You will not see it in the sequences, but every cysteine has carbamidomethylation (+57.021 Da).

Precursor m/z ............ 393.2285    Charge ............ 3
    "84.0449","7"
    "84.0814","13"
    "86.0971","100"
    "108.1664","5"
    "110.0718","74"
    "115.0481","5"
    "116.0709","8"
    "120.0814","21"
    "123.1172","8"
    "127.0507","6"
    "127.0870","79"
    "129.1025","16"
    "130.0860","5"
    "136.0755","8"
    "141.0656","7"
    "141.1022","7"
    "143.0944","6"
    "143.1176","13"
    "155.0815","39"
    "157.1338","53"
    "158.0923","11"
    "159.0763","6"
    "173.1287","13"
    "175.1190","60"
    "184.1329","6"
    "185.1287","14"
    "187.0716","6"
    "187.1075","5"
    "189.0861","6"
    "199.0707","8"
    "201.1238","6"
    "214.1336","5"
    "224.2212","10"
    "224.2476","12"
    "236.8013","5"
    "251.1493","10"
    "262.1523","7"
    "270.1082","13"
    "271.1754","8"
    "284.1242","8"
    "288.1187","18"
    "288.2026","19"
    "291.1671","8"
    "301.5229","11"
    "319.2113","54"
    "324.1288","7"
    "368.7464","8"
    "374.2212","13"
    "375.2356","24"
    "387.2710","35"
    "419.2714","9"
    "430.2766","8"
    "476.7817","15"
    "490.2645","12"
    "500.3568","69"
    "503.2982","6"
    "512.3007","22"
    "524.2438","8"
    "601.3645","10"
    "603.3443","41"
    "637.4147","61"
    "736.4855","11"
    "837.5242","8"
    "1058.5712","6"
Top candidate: GPADTVHLVLR
Estimated probability: 99%
Precursor error: +1.8 ppm; Cleavages seen: 10 of 10; Organism: Streptomyces peucetius; Neutral mass: 1176.664 Da; Order not fixed by the main ion series: none
Interpreted peaks: 175.1190 [y1+] | 288.2026 [y2+] | 387.2710 [y3+] | 500.3568 [y4+] | 637.4147 [y5+] | 319.2113 [y5++] | 736.4855 [y6+] | 368.7464 [y6++] | 837.5242 [y7+] | 419.2714 [y7++] | 476.7817 [y8++] | 512.3007 [y9++] | 374.2212 [y10+++] | 155.0815 [b2+] | 158.0923 [y1-NH3+] | 271.1754 [y2-NH3+] | 503.2982 [y9-H2O++] | 127.0870 [a2+] | 159.0763 [AD-CO internal] | 173.1287 [TV-CO internal] | 187.0716 [AD internal] | 201.1238 [TV internal] | 251.1493 [HL internal] | 270.1082 [ADT-H2O internal] | 284.1242 [PAD internal] | 288.1187 [ADT internal] | 86.0971 [L/I immonium] | 110.0718 [H immonium]

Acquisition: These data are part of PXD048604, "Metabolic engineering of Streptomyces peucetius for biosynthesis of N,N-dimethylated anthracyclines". In terms of species, the sample is from Streptomyces peucetius subsp. caesius. The peptides result from digestion with trypsin. MS instrument: Q Exactive HF | fragmentation: HCD.